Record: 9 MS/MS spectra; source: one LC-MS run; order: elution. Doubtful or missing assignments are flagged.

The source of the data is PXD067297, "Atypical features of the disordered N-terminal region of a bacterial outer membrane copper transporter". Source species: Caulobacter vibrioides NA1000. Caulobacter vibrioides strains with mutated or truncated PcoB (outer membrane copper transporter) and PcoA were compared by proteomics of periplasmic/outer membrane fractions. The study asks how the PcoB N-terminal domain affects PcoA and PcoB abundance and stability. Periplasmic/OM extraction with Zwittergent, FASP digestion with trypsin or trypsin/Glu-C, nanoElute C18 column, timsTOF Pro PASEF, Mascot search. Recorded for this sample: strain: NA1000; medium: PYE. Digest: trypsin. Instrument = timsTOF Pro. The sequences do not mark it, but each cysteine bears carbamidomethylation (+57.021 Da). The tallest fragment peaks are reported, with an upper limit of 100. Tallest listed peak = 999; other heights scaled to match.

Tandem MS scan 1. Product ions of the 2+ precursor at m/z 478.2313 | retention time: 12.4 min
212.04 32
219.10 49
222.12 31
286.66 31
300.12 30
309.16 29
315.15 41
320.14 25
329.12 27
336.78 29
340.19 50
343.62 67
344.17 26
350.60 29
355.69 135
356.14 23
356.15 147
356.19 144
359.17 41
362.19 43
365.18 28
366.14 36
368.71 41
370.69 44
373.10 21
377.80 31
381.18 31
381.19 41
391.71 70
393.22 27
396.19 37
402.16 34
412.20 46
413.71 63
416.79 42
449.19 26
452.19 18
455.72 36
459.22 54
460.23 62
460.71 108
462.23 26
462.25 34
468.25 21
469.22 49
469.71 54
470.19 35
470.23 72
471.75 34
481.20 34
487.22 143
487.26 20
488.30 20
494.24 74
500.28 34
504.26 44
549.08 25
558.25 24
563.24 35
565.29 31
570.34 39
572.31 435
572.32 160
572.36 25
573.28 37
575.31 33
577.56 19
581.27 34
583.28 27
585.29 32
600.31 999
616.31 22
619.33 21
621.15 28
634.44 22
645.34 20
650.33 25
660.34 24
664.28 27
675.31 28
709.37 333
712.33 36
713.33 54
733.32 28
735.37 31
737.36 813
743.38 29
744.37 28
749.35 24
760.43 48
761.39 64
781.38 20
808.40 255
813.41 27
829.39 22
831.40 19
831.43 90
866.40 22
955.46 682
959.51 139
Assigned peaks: y2 = 219.10, y3 = 356.15, b3 = 359.17, b7-NH3 2+ = 396.19, p-H2O 2+ = 469.22, p-NH3 2+ = 469.71, b4-NH3 = 470.19, b4 = 487.22, a5 = 572.31, b5-NH3 = 583.28, b5 = 600.31, y6 = 712.33, b6 = 737.36, b7 = 808.40, p = 955.46
Candidate peptides:
* SRDQIHAE | 98%
PTMs: none
Precursor mass error: -4.0 ppm
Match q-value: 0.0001
From protein: UrcA family protein (CCNA_03896, A0A0H3IA78)
Specificity: one end was not made by the enzyme

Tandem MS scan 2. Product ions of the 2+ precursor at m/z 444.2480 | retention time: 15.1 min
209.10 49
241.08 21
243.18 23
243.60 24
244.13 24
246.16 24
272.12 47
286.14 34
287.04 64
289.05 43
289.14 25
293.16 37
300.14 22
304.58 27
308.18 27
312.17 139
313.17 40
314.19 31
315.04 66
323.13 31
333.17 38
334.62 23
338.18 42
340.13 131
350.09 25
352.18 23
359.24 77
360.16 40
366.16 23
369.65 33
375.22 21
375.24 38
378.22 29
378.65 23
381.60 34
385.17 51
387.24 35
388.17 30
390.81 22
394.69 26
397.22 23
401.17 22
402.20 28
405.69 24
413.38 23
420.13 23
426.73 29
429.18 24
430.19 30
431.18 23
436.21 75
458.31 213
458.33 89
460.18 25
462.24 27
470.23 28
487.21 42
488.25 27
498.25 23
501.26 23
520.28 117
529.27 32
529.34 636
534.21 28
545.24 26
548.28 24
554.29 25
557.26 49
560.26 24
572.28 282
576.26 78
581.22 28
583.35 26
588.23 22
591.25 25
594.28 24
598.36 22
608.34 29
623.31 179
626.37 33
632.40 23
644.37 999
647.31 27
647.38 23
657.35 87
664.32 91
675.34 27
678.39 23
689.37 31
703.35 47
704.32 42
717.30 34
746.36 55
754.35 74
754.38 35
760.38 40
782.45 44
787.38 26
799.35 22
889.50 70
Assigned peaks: b2 = 244.13, y2 = 246.16, internal DAV = 286.14, b6-NH3 2+ = 313.17, y3 = 359.24, y7-NH3 2+ = 378.22, a4 = 402.20, b4 = 430.19, y4 = 458.31, y5 = 529.34, y6-H2O = 626.37, y6 = 644.37
Candidate peptides:
* DKDAVIAR | 95%
PTMs: none
Precursor mass error: -6.5 ppm
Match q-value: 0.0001
From protein: Mg-dependent Dnase TatD (CCNA_01898, A0A0H3C8G2)
Specificity: one end was not made by the enzyme

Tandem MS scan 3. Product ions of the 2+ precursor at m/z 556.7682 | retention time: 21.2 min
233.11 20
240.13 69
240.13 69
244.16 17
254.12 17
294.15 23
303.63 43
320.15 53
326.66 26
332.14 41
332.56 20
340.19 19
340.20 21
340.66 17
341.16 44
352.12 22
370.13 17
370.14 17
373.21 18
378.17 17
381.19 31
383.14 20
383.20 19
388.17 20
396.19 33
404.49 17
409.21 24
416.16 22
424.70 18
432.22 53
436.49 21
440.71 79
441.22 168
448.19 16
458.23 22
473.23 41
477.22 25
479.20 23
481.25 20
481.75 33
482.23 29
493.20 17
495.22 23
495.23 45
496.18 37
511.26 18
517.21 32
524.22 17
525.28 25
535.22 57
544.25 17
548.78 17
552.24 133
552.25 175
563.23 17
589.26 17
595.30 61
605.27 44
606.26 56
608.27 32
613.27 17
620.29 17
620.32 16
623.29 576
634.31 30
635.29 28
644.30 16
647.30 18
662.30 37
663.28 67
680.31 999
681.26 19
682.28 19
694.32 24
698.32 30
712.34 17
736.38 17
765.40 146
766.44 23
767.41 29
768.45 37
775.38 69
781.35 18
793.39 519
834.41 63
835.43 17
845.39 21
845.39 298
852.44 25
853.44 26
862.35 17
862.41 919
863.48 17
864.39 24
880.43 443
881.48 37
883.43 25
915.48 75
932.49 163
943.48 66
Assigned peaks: y2 = 233.11, b3 = 294.15, b7-NH3 2+ = 303.63, y3 = 320.15, b8-NH3 2+ = 332.14, b8 2+ = 340.66, b4 = 381.19, b10 2+ = 440.71, b5-H2O = 477.22, b11-H2O 2+ = 481.25, b5 = 495.23, b6 = 552.25, a7 = 595.30, b7-H2O = 605.27, b7-NH3 = 606.26, b7 = 623.29, b8-H2O = 662.30, b8-NH3 = 663.28, b8 = 680.31, a9 = 765.40, b9-H2O = 775.38, b9 = 793.39, b10-H2O = 862.41, b10 = 880.43
Candidate peptides:
* HVGSNGAGLSVD | 99%
PTMs: none
Precursor mass error: -3.6 ppm
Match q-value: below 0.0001
From protein: TonB-dependent outer membrane receptor ChvT (chvT, A0A0H3CCA6)
Specificity: one end was not made by the enzyme

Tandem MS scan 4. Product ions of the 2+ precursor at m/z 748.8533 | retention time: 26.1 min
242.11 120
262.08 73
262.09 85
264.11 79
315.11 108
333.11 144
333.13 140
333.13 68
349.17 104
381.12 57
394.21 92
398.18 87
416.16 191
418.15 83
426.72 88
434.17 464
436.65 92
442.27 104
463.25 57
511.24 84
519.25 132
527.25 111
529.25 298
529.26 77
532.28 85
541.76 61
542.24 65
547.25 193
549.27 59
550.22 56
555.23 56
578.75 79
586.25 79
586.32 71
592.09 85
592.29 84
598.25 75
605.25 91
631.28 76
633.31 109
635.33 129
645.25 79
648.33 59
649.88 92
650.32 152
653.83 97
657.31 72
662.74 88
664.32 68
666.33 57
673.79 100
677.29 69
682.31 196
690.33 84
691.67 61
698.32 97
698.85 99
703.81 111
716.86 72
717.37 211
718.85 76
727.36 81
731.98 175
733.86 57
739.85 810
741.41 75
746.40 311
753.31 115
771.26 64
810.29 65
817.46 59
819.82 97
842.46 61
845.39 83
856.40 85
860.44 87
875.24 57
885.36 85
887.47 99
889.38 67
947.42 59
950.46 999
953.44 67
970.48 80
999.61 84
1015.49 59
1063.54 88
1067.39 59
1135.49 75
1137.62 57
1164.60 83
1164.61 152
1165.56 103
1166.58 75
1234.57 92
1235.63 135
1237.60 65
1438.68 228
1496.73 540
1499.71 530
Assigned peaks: b2 = 262.08, b3-H2O = 315.11, b3 = 333.13, b4-H2O = 416.16, b4 = 434.17, b5-H2O = 529.25, y5 = 532.28, b5 = 547.25, y6 = 633.31, y13-CH4SO 2+ = 666.33, y13 2+ = 698.32, p-CH4SO 2+ = 716.86, p-H2O 2+ = 739.85, y7 = 746.40, b9-H2O = 947.42, y9 = 950.46, y10 = 1063.54, y11 = 1164.60, y12 = 1235.63
Candidate peptides:
* TCATLGM[+15.9949]LTADQAK | 99%
PTMs: oxidation on M7
Precursor mass error: -6.0 ppm
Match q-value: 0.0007
From protein: Biotin synthase (bioB, B8H640)
Specificity: one end was not made by the enzyme

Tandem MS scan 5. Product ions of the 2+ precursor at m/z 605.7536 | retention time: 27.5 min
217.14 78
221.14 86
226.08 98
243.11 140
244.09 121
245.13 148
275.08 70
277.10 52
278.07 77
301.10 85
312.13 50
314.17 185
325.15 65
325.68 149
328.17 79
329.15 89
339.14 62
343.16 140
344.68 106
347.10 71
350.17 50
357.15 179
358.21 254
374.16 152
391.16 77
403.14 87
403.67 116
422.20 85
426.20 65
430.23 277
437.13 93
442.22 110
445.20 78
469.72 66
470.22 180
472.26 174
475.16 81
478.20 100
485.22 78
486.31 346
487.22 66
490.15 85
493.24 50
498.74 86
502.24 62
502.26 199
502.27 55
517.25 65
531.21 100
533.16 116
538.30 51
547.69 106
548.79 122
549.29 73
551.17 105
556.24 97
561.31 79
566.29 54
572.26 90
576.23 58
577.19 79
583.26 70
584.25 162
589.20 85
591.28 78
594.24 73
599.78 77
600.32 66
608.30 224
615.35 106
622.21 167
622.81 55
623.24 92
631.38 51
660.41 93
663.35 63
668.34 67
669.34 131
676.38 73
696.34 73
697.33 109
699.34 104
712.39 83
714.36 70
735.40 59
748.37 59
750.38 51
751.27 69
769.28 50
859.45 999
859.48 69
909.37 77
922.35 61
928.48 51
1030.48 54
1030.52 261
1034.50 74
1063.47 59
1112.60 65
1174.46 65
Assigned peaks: b2-H2O = 226.08, b2 = 244.09, y2 = 277.10, b3-H2O = 325.15, b3 = 343.16, y3 = 437.13, b4 = 442.22, y5-H2O = 533.16, y5 = 551.17, b5-NH3 = 572.26, y6 = 622.21, b7-H2O = 699.34, y7-H2O = 751.27, y7 = 769.28
Candidate peptides:
* QDVVFAGGCEE | 90%
PTMs: only the fixed ones
Precursor mass error: -3.8 ppm
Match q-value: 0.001
From protein: 3-oxoacyl-[acyl-carrier-protein] synthase 1 (CCNA_03835, A0A0H3CCM3)
Specificity: one end was not made by the enzyme

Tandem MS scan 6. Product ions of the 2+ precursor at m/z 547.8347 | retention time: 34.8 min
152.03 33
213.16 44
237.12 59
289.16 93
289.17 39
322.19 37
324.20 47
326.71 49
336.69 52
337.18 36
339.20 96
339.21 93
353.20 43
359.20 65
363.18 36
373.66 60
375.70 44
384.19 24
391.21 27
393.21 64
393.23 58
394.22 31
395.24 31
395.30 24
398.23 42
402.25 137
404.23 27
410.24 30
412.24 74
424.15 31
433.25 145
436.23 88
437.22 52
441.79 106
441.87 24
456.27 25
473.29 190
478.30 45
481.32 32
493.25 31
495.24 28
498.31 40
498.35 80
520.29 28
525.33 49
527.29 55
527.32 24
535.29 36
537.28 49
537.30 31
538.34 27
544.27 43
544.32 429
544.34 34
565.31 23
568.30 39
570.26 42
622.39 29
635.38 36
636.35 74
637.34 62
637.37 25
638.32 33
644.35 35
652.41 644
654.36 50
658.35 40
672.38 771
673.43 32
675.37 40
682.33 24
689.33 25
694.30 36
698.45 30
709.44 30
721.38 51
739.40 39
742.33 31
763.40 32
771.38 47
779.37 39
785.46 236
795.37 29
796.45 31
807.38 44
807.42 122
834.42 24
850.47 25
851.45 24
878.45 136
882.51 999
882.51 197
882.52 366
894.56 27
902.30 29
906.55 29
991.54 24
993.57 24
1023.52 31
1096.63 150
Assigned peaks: b2 = 213.16, y3 = 289.16, y7 2+ = 336.69, internal PIQ = 339.20, y8 2+ = 393.23, y4 = 402.25, internal PIQA = 410.24, y9-NH3 2+ = 433.25, y5 = 473.29, y10 2+ = 498.31, y6-NH3 = 527.29, y6 = 544.32, b6 = 622.39, y7 = 672.38, y8 = 785.46, y9 = 882.51
Candidate peptides:
* VIPIQAAIGGR | 99%
PTMs: none
Precursor mass error: -5.4 ppm
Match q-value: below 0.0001
From protein: Elongation factor 4 (lepA, B8H2Z7)
Specificity: one end was not made by the enzyme

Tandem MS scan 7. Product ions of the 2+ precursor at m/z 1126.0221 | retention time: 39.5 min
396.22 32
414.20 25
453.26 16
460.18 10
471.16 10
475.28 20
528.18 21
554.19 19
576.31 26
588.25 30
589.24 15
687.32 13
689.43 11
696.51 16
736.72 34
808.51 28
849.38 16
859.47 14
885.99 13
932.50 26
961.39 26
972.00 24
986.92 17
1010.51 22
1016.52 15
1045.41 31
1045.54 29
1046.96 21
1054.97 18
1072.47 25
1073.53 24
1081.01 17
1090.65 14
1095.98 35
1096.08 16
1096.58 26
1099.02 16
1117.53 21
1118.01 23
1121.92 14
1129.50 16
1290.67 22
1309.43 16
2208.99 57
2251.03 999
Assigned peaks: b4-H2O = 471.16, b5 = 588.25, b6 = 687.32, b8 = 961.39, b9-NH3 = 1045.41, y11 = 1290.67, p = 2251.03
Candidate peptides:
* DNMQVVNCTTPANYFHALR | 60%

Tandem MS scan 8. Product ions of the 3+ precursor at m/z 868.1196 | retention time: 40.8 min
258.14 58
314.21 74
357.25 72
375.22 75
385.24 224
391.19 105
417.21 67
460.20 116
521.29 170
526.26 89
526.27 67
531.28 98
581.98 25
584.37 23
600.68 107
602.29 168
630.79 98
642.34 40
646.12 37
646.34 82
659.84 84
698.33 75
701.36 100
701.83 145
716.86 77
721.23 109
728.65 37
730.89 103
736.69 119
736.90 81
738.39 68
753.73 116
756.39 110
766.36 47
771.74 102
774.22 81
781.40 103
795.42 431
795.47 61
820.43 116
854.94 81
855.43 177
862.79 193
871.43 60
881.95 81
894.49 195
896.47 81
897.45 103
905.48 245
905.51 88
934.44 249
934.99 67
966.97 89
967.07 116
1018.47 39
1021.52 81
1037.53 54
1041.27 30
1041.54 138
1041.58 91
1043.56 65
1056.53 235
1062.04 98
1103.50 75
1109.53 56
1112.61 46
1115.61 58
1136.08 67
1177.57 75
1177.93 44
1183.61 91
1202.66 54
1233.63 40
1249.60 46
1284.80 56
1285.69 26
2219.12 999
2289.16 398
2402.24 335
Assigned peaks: -
Candidate peptides: unknown

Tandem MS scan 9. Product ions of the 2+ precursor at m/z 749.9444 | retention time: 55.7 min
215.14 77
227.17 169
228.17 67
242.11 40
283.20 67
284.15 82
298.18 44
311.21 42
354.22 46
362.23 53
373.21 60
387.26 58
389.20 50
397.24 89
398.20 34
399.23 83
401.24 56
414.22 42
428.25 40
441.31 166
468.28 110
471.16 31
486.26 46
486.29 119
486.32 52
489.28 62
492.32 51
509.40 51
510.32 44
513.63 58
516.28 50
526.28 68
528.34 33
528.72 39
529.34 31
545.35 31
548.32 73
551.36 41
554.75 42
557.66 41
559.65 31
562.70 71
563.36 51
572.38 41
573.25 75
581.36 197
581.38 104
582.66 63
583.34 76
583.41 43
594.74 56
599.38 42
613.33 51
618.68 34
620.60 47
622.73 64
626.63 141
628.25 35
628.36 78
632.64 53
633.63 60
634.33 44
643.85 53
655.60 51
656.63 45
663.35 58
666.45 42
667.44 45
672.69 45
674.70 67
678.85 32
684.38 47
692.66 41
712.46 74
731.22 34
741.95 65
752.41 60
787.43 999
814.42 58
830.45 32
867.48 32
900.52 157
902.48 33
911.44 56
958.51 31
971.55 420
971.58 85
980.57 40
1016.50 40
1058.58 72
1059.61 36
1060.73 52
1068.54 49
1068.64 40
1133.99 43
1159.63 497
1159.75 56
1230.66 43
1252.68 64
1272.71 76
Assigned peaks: internal IT = 215.14, b2 = 227.17, internal ITSA = 373.21, b4 = 441.31, y9 2+ = 486.29, b5-H2O = 510.32, b5 = 528.34, b6-H2O = 581.36, b6 = 599.38, y12-NH3 2+ = 628.36, b7 = 712.46, y7 = 787.43, y8 = 900.52, y9 = 971.55, y10 = 1058.58, y11 = 1159.63, y12 = 1272.71
Candidate peptides:
* ILITSALPYIN[-17.0265]GIK | 35%